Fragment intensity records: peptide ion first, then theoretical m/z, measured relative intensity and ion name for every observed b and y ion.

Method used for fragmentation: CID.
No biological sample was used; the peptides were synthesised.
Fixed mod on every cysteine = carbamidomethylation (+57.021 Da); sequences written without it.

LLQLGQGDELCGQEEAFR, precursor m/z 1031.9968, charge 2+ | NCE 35
322.187(100) y2+
355.234(210) b3+
393.224(250) y3+
468.318(120) b4+
522.267(290) y4+
525.340(110) b5+
619.777(20) y10++
651.310(340) y5+
653.398(150) b6+
710.420(80) b7+
769.831(40) y13++
779.368(130) y6+
798.341(160) y14++
825.446(210) b8+
836.390(809) y7+
854.883(230) y15++
918.913(839) y16++
954.489(180) b9+
975.455(20) y17++
996.420(999) y8+
1067.573(280) b10+
1109.504(490) y9+
1227.604(250) b11+
1238.547(350) y10+
1284.625(60) b12+
1353.574(240) y11+
1410.595(909) y12+
1412.684(290) b13+
1538.654(150) y13+
1541.726(140) b14+
1595.675(649) y14+
1670.769(140) b15+
1708.760(250) y15+
1741.806(130) b16+
1836.818(20) y16+
1888.875(150) b17+

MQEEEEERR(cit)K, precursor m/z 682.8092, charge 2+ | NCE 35
260.106(999) b2+
304.198(80) y2+
389.149(719) b3+
460.299(849) y3+
488.738(140) y7++
518.192(470) b4+
531.214(330) b8++
553.260(290) y8++
589.342(579) y4+
609.756(190) b9++
617.289(310) y9++
647.234(450) b5+
718.384(490) y5+
776.277(300) b6+
847.427(619) y6+
905.319(470) b7+
976.469(689) y7+
1061.420(549) b8+
1105.512(819) y8+
1218.505(370) b9+
1233.571(30) y9+

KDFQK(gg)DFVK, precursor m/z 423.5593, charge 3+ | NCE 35
147.113(440) y1+
244.129(140) b2+
246.181(260) y2+
254.642(10) y4++
260.132(50) b4++
375.711(929) y5++
381.201(240) b5++
391.198(260) b3+
393.250(619) y3+
438.714(230) b6++
439.740(80) y6++
508.277(999) y4+
512.248(170) b7++
513.274(390) y7++
519.256(370) b4+
561.783(699) b8++
570.788(559) y8++
750.414(280) y5+
761.394(50) b5+
876.421(20) b6+
878.473(10) y6+
1023.489(20) b7+

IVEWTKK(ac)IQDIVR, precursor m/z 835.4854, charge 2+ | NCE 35
274.187(30) y2+
342.202(90) b3+
379.216(40) b6++
387.271(330) y3+
502.298(210) y4+
521.324(90) y8++
528.282(80) b4+
571.848(130) y9++
584.840(20) b9++
629.329(100) b5+
630.357(460) y5+
642.353(30) b10++
664.888(659) y10++
698.895(40) b11++
729.409(699) y11++
743.441(609) y6+
757.424(50) b6+
778.943(260) y12++
913.547(999) y7+
927.530(250) b7+
1040.614(240) b8+
1041.641(649) y8+
1142.689(669) y9+
1168.672(70) b9+
1283.699(360) b10+
1328.769(170) y10+
1396.783(50) b11+
1457.811(100) y11+
1495.852(100) b12+

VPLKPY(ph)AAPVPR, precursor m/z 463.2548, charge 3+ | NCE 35
175.119(38) y1+
197.128(94) b2+
234.650(471) y4++
270.169(75) y5++
272.172(264) y2+
310.213(19) b3+
371.240(57) y3+
389.699(38) b6++
425.217(283) b7++
438.307(57) b4+
468.293(377) y4+
475.728(132) y8++
509.262(75) b9++
539.330(75) y5+
558.796(19) b10++
596.318(528) y10++
644.844(999) y11++
849.427(170) b7+
920.464(226) b8+
950.450(38) y8+

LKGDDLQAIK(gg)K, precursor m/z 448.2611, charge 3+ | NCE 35
147.113(10) y1+
242.186(80) b2+
251.671(20) y3++
265.134(20) b5++
287.190(80) y4++
299.208(20) b3+
321.676(40) b6++
351.219(80) y5++
385.706(250) b7++
389.251(120) y2+
407.761(60) y6++
414.235(60) b4+
421.224(100) b8++
477.766(30) b9++
502.335(220) y3+
522.788(180) y8++
529.262(100) b5+
551.299(220) y9++
573.372(450) y4+
615.346(999) y10++
642.346(160) b6+
701.430(40) y5+
770.404(60) b7+
841.441(30) b8+
954.525(10) b9+

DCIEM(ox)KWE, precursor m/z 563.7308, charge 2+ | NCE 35
276.065(348) b2+
334.140(116) y2+
389.149(159) b3+
397.165(14) b6++
426.202(29) y6++
462.235(188) y3+
490.204(999) b7++
506.217(116) y7++
518.192(159) b4+
609.270(217) y4+
665.227(145) b5+
738.313(637) y5+
793.322(261) b6+
851.397(521) y6+
979.401(782) b7+

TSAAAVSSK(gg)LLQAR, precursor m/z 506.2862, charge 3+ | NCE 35
175.119(20) y1+
189.087(100) b2+
244.153(110) y4++
246.156(80) y2+
260.124(30) b3+
300.695(10) y5++
331.161(40) b4+
374.215(190) y3+
402.198(40) b5+
421.764(70) y6++
459.238(20) b9++
465.280(120) y7++
487.299(260) y4+
558.330(180) y9++
572.322(20) b11++
588.299(20) b7+
593.849(220) y10++
600.383(120) y5+
629.367(410) y11++
664.886(999) y12++
708.402(150) y13++
842.521(20) y6+
1016.585(10) y8+
1030.553(10) b10+

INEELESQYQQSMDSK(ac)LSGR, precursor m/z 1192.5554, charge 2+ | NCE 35
432.257(180) y4+
486.219(80) b4+
599.304(30) b5+
602.362(130) y5+
689.394(370) y6+
728.346(130) b6+
785.370(20) y13++
804.421(400) y7+
815.378(40) b7+
828.886(10) y14++
893.407(30) y15++
935.461(260) y8+
943.437(240) b8+
949.949(50) y16++
976.931(30) b16++
1014.471(40) y17++
1022.494(999) y9+
1033.473(10) b17++
1076.989(30) b18++
1078.992(70) y18++
1106.500(360) b9+
1136.013(40) y19++
1150.552(549) y10+
1234.559(180) b10+
1278.611(609) y11+
1362.617(340) b11+
1441.674(809) y12+
1449.649(130) b12+
1569.733(220) y13+
1580.690(100) b13+
1656.765(759) y14+
1695.717(150) b14+
1782.749(50) b15+
1785.807(260) y15+
1898.891(90) y16+
1952.854(120) b16+

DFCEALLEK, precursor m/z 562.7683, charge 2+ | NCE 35
263.103(220) b2+
276.155(130) y2+
287.184(20) y5++
389.239(260) y3+
423.133(250) b3+
431.721(589) y7++
502.324(180) y4+
505.255(100) y8++
552.176(100) b4+
573.361(280) y5+
623.213(120) b5+
702.403(549) y6+
736.297(220) b6+
849.381(180) b7+
862.434(999) y7+
978.424(190) b8+

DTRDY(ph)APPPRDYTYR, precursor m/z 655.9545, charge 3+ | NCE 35
373.183(285) b3+
485.741(143) y7++
488.210(285) b4+
534.267(571) y8++
582.793(999) y9++
602.293(713) y4+
625.272(285) b10++
682.785(571) b11++
739.827(713) y11++
797.340(571) y12++
802.277(428) b6+
896.372(285) b14++

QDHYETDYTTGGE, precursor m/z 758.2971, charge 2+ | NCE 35
244.093(40) b2+
262.103(220) y3+
363.151(470) y4+
381.152(50) b3+
445.170(10) b7++
464.199(529) y5+
526.701(60) b8++
544.215(40) b4+
577.225(140) b9++
627.262(500) y6+
627.749(120) b10++
636.754(40) y11++
656.260(400) b11++
673.258(240) b5+
684.771(889) b12++
694.268(70) y12++
742.289(190) y7+
774.305(130) b6+
843.337(190) y8+
889.332(380) b7+
972.379(90) y9+
1052.396(999) b8+
1135.443(330) y10+
1153.443(769) b9+
1254.491(509) b10+
1272.501(20) y11+
1311.512(130) b11+
1368.534(70) b12+

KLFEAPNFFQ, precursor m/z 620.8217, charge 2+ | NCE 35
242.186(30) b2+
294.145(420) y2+
295.171(60) b5++
343.697(10) b6++
389.255(90) b3+
441.213(60) y3+
474.253(50) b8++
518.297(430) b4+
547.787(260) b9++
555.256(50) y4+
589.334(999) b5+
652.309(919) y5+
686.387(40) b6+
723.346(390) y6+
800.430(120) b7+
852.389(120) y7+
947.499(629) b8+
999.457(70) y8+
1094.567(769) b9+
1112.541(30) y9+

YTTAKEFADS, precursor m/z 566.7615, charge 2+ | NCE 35
221.077(131) y2+
265.118(295) b2+
283.153(164) b5++
292.114(33) y3+
348.664(115) y6++
366.166(16) b3+
384.182(33) y7++
421.208(33) b7++
434.706(82) y8++
437.203(82) b4+
439.182(65) y4+
456.727(295) b8++
485.230(246) y9++
514.240(999) b9++
694.341(65) b6+
696.320(164) y6+
767.357(164) y7+
841.409(147) b7+
868.405(770) y8+
912.446(426) b8+
969.452(49) y9+
1027.473(115) b9+